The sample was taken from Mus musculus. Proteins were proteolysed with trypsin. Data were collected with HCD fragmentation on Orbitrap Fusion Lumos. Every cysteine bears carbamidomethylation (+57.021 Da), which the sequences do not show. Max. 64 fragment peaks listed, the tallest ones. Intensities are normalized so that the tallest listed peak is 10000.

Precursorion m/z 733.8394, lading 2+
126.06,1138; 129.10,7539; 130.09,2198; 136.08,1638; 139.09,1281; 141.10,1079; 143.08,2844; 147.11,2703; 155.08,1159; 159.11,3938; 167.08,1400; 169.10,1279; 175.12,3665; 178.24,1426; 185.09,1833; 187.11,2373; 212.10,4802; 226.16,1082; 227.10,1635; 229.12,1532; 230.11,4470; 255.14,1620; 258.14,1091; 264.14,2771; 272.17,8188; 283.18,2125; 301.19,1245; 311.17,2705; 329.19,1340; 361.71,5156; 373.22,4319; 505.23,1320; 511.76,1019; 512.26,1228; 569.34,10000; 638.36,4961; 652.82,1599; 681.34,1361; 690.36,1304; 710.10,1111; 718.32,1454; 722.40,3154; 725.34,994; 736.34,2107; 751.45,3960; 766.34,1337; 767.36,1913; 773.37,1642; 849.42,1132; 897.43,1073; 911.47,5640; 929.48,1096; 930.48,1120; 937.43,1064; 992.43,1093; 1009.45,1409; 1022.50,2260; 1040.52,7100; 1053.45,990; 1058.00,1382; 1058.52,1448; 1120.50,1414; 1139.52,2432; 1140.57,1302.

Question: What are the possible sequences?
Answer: AASVECIS(+79.97)PVTPR
Confidence in the match: confident, 99%
Alternatives: none

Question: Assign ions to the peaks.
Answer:
b2: 143.08
internal SV-CO: 159.11
internal SV-H2O: 169.10
y1: 175.12
internal SV: 187.11
b3-H2O: 212.10
internal VE: 229.12
b3: 230.11
y2-NH3: 255.14
internal ASV: 258.14
y2: 272.17
b4-H2O: 311.17
y3: 373.22
y8(2+): 505.23
y5: 569.34
y6-H3PO4: 638.36
y6-H2O: 718.32
y6: 736.34
y7-H3PO4: 751.45
y7: 849.42
y8-H3PO4: 911.47
y8-NH3: 992.43
y8: 1009.45
y9-H3PO4: 1040.52
y9-H2O: 1120.50

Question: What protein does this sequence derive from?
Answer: SHC-transforming protein 3 (Shc3, Q61120), residues 352 to 364.